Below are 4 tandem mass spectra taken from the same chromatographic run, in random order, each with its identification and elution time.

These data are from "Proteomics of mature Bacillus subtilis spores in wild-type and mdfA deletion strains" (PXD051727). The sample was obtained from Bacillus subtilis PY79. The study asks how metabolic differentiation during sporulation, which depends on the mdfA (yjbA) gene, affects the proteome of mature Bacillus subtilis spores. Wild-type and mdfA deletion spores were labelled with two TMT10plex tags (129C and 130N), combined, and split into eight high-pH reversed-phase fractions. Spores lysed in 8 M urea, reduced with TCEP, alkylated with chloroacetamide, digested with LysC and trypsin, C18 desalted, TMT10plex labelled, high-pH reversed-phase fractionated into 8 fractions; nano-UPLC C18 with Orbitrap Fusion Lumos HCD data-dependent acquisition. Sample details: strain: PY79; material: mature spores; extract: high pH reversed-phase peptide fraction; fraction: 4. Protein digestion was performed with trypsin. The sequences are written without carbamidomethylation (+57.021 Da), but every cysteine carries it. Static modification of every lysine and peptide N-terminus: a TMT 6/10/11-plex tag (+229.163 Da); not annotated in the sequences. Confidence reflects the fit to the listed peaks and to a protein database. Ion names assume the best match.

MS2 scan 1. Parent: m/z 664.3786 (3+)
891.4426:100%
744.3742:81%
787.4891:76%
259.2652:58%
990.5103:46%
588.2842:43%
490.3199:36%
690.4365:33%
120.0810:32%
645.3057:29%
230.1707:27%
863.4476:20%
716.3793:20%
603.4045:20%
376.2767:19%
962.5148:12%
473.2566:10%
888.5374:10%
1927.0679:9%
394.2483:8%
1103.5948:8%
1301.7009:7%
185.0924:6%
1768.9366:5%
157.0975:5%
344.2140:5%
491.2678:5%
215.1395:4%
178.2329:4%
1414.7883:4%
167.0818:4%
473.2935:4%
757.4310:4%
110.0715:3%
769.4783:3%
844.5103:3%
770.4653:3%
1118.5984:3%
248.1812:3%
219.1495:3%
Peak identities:
376.2767: y_1 +K
490.3199: y_2 +N
603.4045: y_3 +L
690.4365: y_4 +S
787.4891: y_5 +P
394.2483: y_5^2
888.5374: y_6 +T
344.2140: b_1 +N
473.2566: b_2 +E
588.2842: b_3 +N[+0.9840]
645.3057: b_4 +G
744.3742: b_5 +V
891.4426: b_6 +F
990.5103: b_7 +V
1103.5948: b_8 +L
1301.7009: b_10 +TP
473.2935: y_2-NH3
769.4783: y_5-H2O
770.4653: y_5-NH3
716.3793: a_5
863.4476: a_6
962.5148: a_7
157.0975: internal GV
167.0818: internal PS-H2O
185.0924: internal PS
215.1395: internal LT
120.0810: imm F
230.1707: whole tag
Rank 1: NEN[+0.9840]GVFVLTPSLNK
How sure: 99%
Elution time: 75.5 minutes

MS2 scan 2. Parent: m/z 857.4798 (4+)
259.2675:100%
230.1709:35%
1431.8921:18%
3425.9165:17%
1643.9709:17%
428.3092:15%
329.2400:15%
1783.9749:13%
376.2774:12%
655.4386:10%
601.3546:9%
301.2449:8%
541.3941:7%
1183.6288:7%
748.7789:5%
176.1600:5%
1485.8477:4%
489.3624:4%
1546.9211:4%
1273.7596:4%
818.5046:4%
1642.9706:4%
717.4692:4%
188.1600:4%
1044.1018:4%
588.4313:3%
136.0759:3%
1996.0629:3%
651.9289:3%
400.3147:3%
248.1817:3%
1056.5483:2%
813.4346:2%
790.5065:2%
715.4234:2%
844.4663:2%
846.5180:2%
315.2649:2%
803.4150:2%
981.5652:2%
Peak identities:
376.2774: y_1 +K
489.3624: y_2 +I
588.4313: y_3 +V
717.4692: y_4 +E
846.5180: y_5 +E
651.9289: y_7^2 +VK
1431.8921: y_8 +E
1546.9211: y_9 +N[+0.9840]
1643.9709: y_10 +P
748.7789: y_13^3 +KQD
329.2400: b_1 +V
428.3092: b_2 +V
541.3941: b_3 +I
655.4386: b_4 +N
818.5046: b_5 +Y
981.5652: b_6 +Y
1183.6288: b_8 +SN[+0.9840]
1783.9749: b_11 +KQD
1996.0629: b_13 +PN[+0.9840]
301.2449: a_1
400.3147: a_2
790.5065: a_5
601.3546: internal N[+0.9840]KQ
715.4234: internal EVKE
136.0759: imm Y
230.1709: whole tag
Rank 1: VVINYYSN[+0.9840]KQDPN[+0.9840]EVKEEVIK
How sure: 95%
Elution time: 65.4 minutes

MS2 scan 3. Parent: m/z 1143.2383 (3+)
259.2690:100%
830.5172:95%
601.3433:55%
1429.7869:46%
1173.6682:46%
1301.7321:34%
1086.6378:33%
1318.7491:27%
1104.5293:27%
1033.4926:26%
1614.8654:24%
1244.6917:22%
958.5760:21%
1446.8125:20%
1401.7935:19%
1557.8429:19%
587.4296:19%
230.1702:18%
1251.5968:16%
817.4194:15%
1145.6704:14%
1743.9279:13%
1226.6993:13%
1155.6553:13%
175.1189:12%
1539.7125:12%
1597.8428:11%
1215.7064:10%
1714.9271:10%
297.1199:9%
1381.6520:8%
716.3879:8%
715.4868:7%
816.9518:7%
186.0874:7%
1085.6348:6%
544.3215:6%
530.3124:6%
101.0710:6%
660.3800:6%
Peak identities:
175.1189: y_1 +R
530.3124: y_4 +QQV
601.3433: y_5 +A
817.4194: y_7 +TD
1033.4926: y_9 +SE
1104.5293: y_10 +A
1251.5968: y_11 +F
587.4296: b_1 +K
715.4868: b_2 +Q
830.5172: b_3 +N[+0.9840]
958.5760: b_4 +Q
1086.6378: b_5 +Q
1173.6682: b_6 +S
1244.6917: b_7 +A
1301.7321: b_8 +G
1429.7869: b_9 +Q
1557.8429: b_10 +Q
1614.8654: b_11 +G
1155.6553: b_6-H2O
1226.6993: b_7-H2O
1597.8428: b_11-NH3
1145.6704: a_6
1401.7935: a_9
186.0874: internal GQ
101.0710: imm Q
230.1702: whole tag
Rank 1: KQN[+0.9840]QQSAGQQGQFGTEFASETDAQQVR
How sure: 95%
Elution time: 45.1 minutes

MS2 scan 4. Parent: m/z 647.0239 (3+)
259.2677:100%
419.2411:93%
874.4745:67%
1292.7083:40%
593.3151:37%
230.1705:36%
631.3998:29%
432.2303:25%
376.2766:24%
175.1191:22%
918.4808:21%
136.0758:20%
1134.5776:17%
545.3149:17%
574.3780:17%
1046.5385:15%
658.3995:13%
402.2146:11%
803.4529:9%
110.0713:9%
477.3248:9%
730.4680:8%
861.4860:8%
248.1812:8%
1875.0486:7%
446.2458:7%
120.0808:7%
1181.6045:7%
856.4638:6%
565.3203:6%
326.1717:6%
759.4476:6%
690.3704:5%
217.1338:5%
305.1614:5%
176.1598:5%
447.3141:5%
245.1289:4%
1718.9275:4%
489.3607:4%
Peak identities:
376.2766: y_1 +K
477.3248: y_2 +T
574.3780: y_3 +P
631.3998: y_4 +G
730.4680: y_5 +V
446.2458: b_2 +ES
593.3151: b_3 +F
690.3704: b_4 +P
803.4529: b_5 +L
918.4808: b_6 +N[+0.9840]
1046.5385: b_7 +Q
565.3203: a_3
326.1717: internal PLN[+0.9840]
120.0808: imm F
136.0758: imm Y
230.1705: whole tag
Rank 1: ESFPLN[+0.9840]QYVGPTK
How sure: 98%
Elution time: 68.3 minutes